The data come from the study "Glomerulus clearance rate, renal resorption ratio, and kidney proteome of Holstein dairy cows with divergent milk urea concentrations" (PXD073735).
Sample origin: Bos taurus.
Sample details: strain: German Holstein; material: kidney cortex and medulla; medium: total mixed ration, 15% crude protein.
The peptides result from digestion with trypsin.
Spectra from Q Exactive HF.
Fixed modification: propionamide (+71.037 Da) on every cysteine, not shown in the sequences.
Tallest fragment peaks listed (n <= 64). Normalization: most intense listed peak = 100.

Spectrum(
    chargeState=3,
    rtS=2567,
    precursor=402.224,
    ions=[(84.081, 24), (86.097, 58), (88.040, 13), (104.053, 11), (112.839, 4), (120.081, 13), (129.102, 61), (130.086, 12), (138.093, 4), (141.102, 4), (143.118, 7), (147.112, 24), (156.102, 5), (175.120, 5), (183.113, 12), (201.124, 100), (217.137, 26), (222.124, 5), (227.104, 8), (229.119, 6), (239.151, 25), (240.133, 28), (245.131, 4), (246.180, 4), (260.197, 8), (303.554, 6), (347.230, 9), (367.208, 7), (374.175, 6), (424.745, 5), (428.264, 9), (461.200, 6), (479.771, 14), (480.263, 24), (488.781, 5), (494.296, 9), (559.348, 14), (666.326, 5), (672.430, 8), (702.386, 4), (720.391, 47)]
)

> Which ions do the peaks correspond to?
{"84.081": "imm(K-NH3)", "86.097": "imm(L/I)", "88.040": "a1", "120.081": "imm(F)", "129.102": "y1-H2O", "130.086": "y1-NH3", "147.112": "y1", "201.124": "a2", "227.104": "internal PE", "229.119": "b2", "260.197": "y2", "347.230": "y3", "424.745": "y7++", "461.200": "internal PEFS", "479.771": "y8-H2O++", "480.263": "y8-NH3++", "488.781": "y8++", "494.296": "y4", "702.386": "y6-H2O", "720.391": "y6"}

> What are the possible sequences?
* DLQKPEFSIK, probability 0.99